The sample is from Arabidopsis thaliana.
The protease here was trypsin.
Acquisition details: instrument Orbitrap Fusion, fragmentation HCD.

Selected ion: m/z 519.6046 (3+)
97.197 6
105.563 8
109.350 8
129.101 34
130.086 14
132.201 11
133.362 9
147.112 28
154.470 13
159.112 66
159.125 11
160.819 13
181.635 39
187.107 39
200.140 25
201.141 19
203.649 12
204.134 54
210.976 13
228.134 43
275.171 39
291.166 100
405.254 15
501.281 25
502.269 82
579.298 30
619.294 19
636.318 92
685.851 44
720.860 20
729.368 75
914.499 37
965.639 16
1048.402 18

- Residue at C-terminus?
  K (lysine).

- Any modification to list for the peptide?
  The answer is no.

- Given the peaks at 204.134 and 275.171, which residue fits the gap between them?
  Delta = 71.037; match: alanine (A) (residue mass 71.037).

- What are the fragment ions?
  147.112 [y1 +K], 204.134 [y2 +G], 275.171 [y3 +A], 914.499 [y9], 579.298 [y11^2 +NE], 636.318 [y12^2 +N], 685.851 [y13^2 +V], 729.368 [y14^2 +S], 187.107 [b2 +VS], 129.101 [y1-18], 130.086 [y1-17], 720.860 [y14-17^2], 159.112 [a2]

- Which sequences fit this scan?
  VSVNNETGRLPDAGK
Confidence in the match: almost certain, 99%

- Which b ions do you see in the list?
  b2.

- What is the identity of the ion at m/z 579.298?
  Ion y11^2 is the peak at m/z 579.298: the last 11 residues (NETGRLPDAGK), charge 2+.